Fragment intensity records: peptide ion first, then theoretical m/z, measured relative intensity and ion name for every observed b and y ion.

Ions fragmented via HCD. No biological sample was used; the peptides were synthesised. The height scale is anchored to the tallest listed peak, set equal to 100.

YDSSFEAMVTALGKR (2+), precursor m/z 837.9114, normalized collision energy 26
175.119 / 20.0% <y1>, 279.098 / 33.0% <b2>, 303.214 / 6.0% <y2>, 360.235 / 30.0% <y3>, 366.130 / 13.0% <b3>, 453.162 / 7.0% <b4>, 473.319 / 17.0% <y4>, 473.779 / 2.0% <y9^2>
538.300 / 2.0% <y10^2>, 544.357 / 22.0% <y5>, 600.230 / 8.0% <b5>, 611.834 / 18.0% <y11^2>, 645.404 / 73.0% <y6>, 655.350 / 24.0% <y12^2>, 698.866 / 98.0% <y13^2>, 729.273 / 11.0% <b6>
744.473 / 61.0% <y7>, 756.380 / 21.0% <y14^2>, 800.310 / 14.0% <b7>, 875.513 / 84.0% <y8>, 931.350 / 11.0% <b8>, 946.550 / 100.0% <y9>, 1030.419 / 6.0% <b9>, 1075.593 / 75.0% <y10>
1131.466 / 3.0% <b10>, 1222.661 / 31.0% <y11>, 1309.693 / 10.0% <y12>, 1396.725 / 9.0% <y13>

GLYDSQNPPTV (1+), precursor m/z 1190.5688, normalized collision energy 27
316.187 / 5.0% <y3>, 413.239 / 100.0% <y4>, 449.203 / 1.0% <b4>, 527.282 / 7.0% <y5>, 536.235 / 1.0% <b5>, 664.294 / 2.0% <b6>, 778.337 / 6.0% <b7>, 857.400 / 1.0% <y8>
875.389 / 5.0% <b8>, 1073.490 / 2.0% <b10>

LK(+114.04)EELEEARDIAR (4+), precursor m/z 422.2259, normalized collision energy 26
175.119 / 5.0% <y1>, 243.140 / 4.0% <b3^2>, 246.156 / 5.0% <y2>, 351.206 / 23.0% <y6^2>, 356.229 / 3.0% <b2>, 358.196 / 7.0% <y9^3>, 359.240 / 5.0% <y3>, 415.728 / 59.0% <y7^2>
480.249 / 100.0% <y8^2>, 485.272 / 11.0% <b3>, 524.937 / 11.0% <y12^3>, 536.791 / 42.0% <y9^2>, 601.312 / 12.0% <y10^2>, 614.314 / 26.0% <b4>, 665.833 / 26.0% <y11^2>, 727.398 / 6.0% <b5>

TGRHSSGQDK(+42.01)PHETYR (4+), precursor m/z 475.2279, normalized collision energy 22
175.119 / 3.0% <y1>, 226.622 / 21.0% <b4^2>, 270.138 / 38.0% <b5^2>, 313.654 / 58.0% <b6^2>, 342.165 / 17.0% <b7^2>, 353.169 / 4.0% <y5^2>, 401.696 / 18.0% <y6^2>, 405.863 / 6.0% <y9^3>
406.194 / 23.0% <b8^2>, 439.230 / 13.0% <y3>, 444.213 / 37.0% <b12^3>, 452.236 / 59.0% <b4>, 453.881 / 11.0% <y11^3>, 463.707 / 82.0% <b9^2>, 482.892 / 55.0% <y12^3>, 486.749 / 77.0% <y7^2>
539.268 / 5.0% <b5>, 544.262 / 45.0% <y8^2>, 548.760 / 15.0% <b10^2>, 568.273 / 30.0% <y4>, 580.612 / 6.0% <y14^3>, 599.619 / 20.0% <y15^3>, 608.291 / 16.0% <y9^2>, 636.802 / 100.0% <y10^2>
680.318 / 43.0% <y11^2>, 705.331 / 4.0% <y5>, 723.834 / 20.0% <y12^2>, 802.384 / 17.0% <y6>

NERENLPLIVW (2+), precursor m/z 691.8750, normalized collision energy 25
205.097 / 42.0% <y1>, 304.166 / 75.0% <y2>, 378.685 / 2.0% <b6^2>, 417.250 / 3.0% <y3>, 427.212 / 23.0% <b7^2>, 483.754 / 59.0% <b8^2>, 540.296 / 93.0% <b9^2>, 589.830 / 33.0% <b10^2>
627.386 / 15.0% <y5>, 643.279 / 3.0% <b5>, 756.363 / 36.0% <b6>, 966.500 / 63.0% <b8>, 1079.584 / 100.0% <b9>, 1178.653 / 35.0% <b10>

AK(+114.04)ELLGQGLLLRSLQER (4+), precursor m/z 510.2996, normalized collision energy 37
175.119 / 16.0% <y1>, 304.162 / 3.0% <y2>, 314.182 / 6.0% <b2>, 394.722 / 5.0% <y6^2>, 443.225 / 16.0% <b3>, 451.264 / 20.0% <y7^2>, 456.251 / 2.0% <b8^2>, 457.269 / 1.0% <y12^3>
507.806 / 41.0% <y8^2>, 545.304 / 3.0% <y4>, 556.309 / 27.0% <b4>, 564.348 / 17.0% <y9^2>, 592.859 / 100.0% <y10^2>, 632.336 / 12.0% <y5>, 656.888 / 22.0% <y11^2>, 669.393 / 9.0% <b5>
685.399 / 80.0% <y12^2>, 726.414 / 5.0% <b6>, 741.941 / 12.0% <y13^2>, 798.483 / 1.0% <y14^2>, 863.005 / 2.0% <y15^2>, 911.495 / 1.0% <b8>